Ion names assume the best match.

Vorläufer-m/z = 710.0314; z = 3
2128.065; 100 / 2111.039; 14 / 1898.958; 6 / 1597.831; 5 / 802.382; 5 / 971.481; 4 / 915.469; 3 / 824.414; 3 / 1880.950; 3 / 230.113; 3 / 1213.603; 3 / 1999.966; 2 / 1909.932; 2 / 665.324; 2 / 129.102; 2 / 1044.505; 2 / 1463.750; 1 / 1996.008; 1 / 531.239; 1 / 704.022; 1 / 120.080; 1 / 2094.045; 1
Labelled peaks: 230.113 -> y(2) | 665.324 -> y(6) | 802.382 -> y(7) | 915.469 -> y(8) | 1044.505 -> y(9) | 1597.831 -> y(14) | 1999.966 -> y(18) | 531.239 -> b(5) | 824.414 -> b(8) | 971.481 -> b(9) | 1213.603 -> b(11) | 1463.750 -> b(13) | 1898.958 -> b(17) | 1996.008 -> b(18) | 1880.950 -> b(17)-H2O | 704.022 -> prec-H2O(3+) | 2128.065 -> prec | 120.080 -> imm(F)
Candidates, best first:
* KGSEEPPVFLEIHYKGSPN [99%]
PTMs: none
Bonds covered: 10 of 18
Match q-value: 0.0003
Protein match: Cytosol aminopeptidase (LAP3, P00727)
Protein's organism: Bos taurus
Observed mass: 2127.072 Da
Stretches of unproven order: G2-E5, P6-V8, Y14-S17

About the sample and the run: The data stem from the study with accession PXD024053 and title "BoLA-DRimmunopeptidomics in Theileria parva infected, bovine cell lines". Species of origin: Bos taurus. No digest: the peptides were measured without adding a protease.